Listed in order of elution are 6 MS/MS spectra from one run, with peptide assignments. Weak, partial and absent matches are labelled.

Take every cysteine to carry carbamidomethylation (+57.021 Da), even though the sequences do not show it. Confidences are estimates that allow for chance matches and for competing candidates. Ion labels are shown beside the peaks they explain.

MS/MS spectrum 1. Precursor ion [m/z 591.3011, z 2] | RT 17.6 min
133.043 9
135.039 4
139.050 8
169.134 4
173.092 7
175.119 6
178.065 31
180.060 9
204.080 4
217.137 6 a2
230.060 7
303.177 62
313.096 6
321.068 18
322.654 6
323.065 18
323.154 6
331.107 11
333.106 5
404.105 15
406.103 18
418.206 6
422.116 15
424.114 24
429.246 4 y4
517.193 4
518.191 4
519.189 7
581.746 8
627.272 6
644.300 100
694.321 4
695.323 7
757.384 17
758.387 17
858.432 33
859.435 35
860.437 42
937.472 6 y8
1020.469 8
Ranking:
  IMLEEHPQGK, probability 0.60
Probable second peptide in the scan: CCTLPEDQR (2+), giving y1 175.119, y2 303.177, b2 321.068, y3 418.206, b3 422.116, y5 644.300, y6 757.384, y7 858.432

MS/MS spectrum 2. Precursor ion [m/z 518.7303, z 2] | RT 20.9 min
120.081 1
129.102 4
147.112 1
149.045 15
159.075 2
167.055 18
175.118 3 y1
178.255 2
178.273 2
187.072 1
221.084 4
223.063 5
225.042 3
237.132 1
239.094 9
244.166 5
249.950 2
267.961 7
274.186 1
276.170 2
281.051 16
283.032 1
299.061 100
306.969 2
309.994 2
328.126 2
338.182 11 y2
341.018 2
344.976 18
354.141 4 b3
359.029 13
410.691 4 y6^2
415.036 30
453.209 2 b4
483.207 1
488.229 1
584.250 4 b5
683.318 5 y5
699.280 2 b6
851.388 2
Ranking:
  DTHVMDYR, probability 0.90
PTMs: none
Theoretical neutral mass: 1035.4444 Da

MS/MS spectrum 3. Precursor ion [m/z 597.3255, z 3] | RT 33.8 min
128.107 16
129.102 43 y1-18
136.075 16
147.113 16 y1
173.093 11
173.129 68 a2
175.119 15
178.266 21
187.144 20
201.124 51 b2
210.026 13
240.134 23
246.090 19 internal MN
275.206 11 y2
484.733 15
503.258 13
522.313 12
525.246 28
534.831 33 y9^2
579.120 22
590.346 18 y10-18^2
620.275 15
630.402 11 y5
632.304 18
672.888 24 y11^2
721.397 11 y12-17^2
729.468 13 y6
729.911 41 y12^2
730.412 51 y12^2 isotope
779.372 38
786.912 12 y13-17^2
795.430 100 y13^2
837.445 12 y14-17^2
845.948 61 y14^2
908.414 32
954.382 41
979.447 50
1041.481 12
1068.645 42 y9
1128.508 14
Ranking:
  VTMNFEPNKVNIQKK, probability 0.99
PTMs: none
Theoretical neutral mass: 1788.9556 Da

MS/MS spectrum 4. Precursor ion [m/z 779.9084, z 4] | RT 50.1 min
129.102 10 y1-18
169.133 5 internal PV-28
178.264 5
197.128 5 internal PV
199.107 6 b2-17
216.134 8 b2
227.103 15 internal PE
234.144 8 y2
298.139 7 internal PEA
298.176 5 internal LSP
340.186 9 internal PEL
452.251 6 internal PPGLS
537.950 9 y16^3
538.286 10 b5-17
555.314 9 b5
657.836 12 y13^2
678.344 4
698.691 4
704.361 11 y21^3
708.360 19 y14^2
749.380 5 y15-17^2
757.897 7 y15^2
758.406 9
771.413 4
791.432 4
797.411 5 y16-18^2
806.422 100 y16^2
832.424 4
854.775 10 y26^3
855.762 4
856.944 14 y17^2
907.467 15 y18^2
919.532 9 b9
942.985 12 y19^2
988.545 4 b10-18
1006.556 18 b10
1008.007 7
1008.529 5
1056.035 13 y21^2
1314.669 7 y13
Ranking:
  SKPELPPGLSPEATTPVTPSRPEGGETGLSK, probability 0.90
PTMs: none
Theoretical neutral mass: 3115.6037 Da

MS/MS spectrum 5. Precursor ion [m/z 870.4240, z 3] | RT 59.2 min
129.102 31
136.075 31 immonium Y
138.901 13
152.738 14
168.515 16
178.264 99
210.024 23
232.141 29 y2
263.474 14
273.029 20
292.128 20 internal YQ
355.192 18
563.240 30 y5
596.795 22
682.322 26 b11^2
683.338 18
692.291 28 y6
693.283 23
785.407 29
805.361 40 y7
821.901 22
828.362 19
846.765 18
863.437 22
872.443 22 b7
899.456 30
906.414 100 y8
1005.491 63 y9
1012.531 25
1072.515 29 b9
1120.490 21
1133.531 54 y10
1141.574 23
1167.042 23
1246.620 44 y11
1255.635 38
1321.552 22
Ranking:
  TLDREEKAEYQLQVTLESEDGR, probability 0.90
PTMs: none
Theoretical neutral mass: 2608.2617 Da

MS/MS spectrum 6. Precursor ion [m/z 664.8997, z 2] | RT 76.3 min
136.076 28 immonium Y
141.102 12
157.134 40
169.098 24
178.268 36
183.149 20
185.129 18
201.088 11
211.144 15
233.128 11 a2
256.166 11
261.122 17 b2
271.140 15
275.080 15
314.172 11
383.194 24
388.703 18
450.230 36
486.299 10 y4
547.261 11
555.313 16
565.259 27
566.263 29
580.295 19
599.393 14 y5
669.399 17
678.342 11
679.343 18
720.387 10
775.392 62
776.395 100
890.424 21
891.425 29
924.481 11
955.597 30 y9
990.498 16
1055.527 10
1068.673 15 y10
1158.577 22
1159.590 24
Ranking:
  YPLSGLVLPTLR, probability 0.90
PTMs: none
Theoretical neutral mass: 1327.7864 Da

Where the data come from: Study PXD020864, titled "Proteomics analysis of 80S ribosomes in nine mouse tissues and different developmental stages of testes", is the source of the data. The biological material was derived from Mus musculus. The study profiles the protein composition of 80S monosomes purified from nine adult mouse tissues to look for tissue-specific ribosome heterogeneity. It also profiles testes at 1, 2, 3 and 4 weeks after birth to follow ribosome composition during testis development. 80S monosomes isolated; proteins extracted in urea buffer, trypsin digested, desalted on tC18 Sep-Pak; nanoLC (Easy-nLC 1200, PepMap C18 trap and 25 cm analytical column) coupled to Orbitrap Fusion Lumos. Experimental condition: material: kidney; time: adult; extract: 80S ribosome (monosome) proteins. Peptides were generated by digestion with trypsin. Fragment spectra were generated by HCD and measured on Orbitrap Fusion Lumos.